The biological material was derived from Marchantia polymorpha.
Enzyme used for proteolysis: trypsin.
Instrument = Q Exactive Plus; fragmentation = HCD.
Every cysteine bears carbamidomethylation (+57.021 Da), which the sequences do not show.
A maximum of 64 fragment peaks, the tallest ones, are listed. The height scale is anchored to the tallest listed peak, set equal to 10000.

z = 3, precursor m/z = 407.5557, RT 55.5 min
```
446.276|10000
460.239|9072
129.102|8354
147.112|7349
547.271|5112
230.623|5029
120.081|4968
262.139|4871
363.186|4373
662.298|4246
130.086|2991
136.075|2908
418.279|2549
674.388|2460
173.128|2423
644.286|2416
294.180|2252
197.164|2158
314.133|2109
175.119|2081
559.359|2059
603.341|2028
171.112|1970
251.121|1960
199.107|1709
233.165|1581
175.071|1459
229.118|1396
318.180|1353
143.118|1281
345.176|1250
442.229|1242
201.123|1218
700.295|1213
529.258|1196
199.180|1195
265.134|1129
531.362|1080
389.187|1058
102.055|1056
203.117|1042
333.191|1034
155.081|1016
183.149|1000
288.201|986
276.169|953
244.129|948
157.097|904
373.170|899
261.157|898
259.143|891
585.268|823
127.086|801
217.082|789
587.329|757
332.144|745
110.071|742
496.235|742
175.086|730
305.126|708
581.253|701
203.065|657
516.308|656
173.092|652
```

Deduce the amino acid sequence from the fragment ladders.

The precursor ion (m/z 407.5557, charge 3+) has a neutral mass of 1219.645 Da.

y-ion ladder, read starting at the C-terminus, from H2O plus a proton (19.018):
y1 147.112: +128.094 = K
y2 262.139: +115.027 = D
y3 363.186: +101.047 = T
y4 460.239: +97.053 = P
y5 547.271: +87.032 = S
y6 662.298: +115.027 = D
The gap from the last y ion to the whole peptide (MH+) is 558.35, which corresponds to a gap of unknown composition

Reading the b ions from the N-terminus, with a proton (1.007) as the start:
b2 276.169: +275.162 = tentatively F + K, order unknown
b3 333.191: +57.022 = G
b4 446.276: +113.085 = L/I
b5 559.359: +113.083 = L/I
b6 674.388: +115.029 = D

So far the sequence reads (275.162 Da)GLLDSPTDK, with masses in place of the unread parts. Mass does not tell L from I, so L stands for either.

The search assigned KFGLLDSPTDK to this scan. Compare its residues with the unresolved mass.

KF weighs 275.163, for the gap of 275.162.
Whole peptide: calculated 1219.645 Da, measured 1219.645.

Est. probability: 99%
Explained peaks:
- F immonium, 120.081
- y1-H2O, 129.102
- y1-NH3, 130.086
- int. GL-CO, 143.118
- y1, 147.112
- int. GL, 171.112
- y3-H2O 2+, 173.092
- int. DS-CO, 175.071
- int. PT, 199.107
- int. LD-CO, 201.123
- int. DS, 203.065
- int. TD, 217.082
- int. LD, 229.118
- y4 2+, 230.623
- y2-H2O, 244.129
- b2-NH3, 259.143
- y2, 262.139
- y5-H2O 2+, 265.134
- b2, 276.169
- int. PTD, 314.133
- int. FGL, 318.180
- b3, 333.191
- y3-H2O, 345.176
- y3, 363.186
- a4, 418.279
- y4-H2O, 442.229
- b4, 446.276
- y4, 460.239
- y5-H2O, 529.258
- a5, 531.362
- y5, 547.271
- b5, 559.359
- y6-H2O, 644.286
- y6, 662.298
- b6, 674.388